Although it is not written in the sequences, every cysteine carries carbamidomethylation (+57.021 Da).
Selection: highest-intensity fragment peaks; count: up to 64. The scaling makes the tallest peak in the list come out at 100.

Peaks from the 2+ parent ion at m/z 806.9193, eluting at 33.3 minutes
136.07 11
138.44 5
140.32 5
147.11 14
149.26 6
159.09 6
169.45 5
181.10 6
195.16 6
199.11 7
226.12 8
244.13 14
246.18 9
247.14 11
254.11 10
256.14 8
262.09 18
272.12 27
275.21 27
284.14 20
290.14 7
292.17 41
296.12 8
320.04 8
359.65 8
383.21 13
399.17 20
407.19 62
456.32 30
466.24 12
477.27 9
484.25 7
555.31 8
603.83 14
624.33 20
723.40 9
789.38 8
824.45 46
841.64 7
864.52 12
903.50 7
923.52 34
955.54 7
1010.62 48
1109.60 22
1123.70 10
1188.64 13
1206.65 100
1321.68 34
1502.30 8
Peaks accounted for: y10 1206.65, b3 407.19, y7 824.45, b2 292.17, y8 923.52, y11 1321.68, y2 275.21, y9 1109.60, internal PW 284.14, internal DPW 399.17, y5 624.33, y10^2+ 603.83, internal KD 244.13, y1 147.11, internal PWV 383.21, y10-H2O 1188.64, internal VF 247.14, Imm-Y 136.07, y4 477.27, y6 723.40, internal PW-CO 256.14, b6 789.38, internal PWVT 484.25, Imm-W 159.09
First choice: YKDPWVTVFSDKK - almost certain
Calculated monoisotopic mass: 1611.8297 Da
Precursor neutral mass: 1611.824 Da

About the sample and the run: The sample under study is from Flavobacterium johnsoniae UW101. Experimental condition: strain: UW101; extract: SDS-PAGE gel bands, trypsin digest. Proteins were subjected to digestion with trypsin. Analysis was carried out on Orbitrap Fusion Lumos.